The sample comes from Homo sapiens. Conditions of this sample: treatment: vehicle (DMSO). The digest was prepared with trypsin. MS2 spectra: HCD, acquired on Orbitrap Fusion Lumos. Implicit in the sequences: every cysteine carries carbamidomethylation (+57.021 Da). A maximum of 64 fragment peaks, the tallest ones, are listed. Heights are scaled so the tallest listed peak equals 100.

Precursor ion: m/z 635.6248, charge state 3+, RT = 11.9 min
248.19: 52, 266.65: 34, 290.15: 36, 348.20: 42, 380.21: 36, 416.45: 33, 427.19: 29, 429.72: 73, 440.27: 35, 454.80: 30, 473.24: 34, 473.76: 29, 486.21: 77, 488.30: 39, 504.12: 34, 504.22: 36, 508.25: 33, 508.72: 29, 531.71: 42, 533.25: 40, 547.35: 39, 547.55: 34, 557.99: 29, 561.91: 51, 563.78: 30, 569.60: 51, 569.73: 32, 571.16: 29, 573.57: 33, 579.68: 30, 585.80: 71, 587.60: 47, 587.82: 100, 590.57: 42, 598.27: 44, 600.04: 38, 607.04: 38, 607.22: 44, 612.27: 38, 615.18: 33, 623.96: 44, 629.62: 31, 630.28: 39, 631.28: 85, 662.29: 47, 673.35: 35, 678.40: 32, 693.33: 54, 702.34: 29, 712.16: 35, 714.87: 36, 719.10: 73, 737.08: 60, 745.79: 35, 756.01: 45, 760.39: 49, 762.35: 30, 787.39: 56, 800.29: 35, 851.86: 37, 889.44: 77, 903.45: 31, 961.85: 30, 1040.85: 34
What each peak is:
889.44 → y6
693.33 → b6
760.39 → y5
290.15 → y2
266.65 → y3 2+
508.25 → b4
629.62 → precursor-H2O 3+
427.19 → b7 2+
508.72 → b8 2+
Candidate sequences:
* HELQANCYEEVK[GG]DR, probability 99%
Modifications: a diglycine remnant of ubiquitin on K12
Formula: C78H121N25O29S
Calculated mass: 1903.8483 Da
Mass error: +2.3 ppm
Matched intensity: 14%
Bonds covered: 7 of 13
Protein match: Cofilin-1 (CFL1, P23528)
Protein positions: 133-146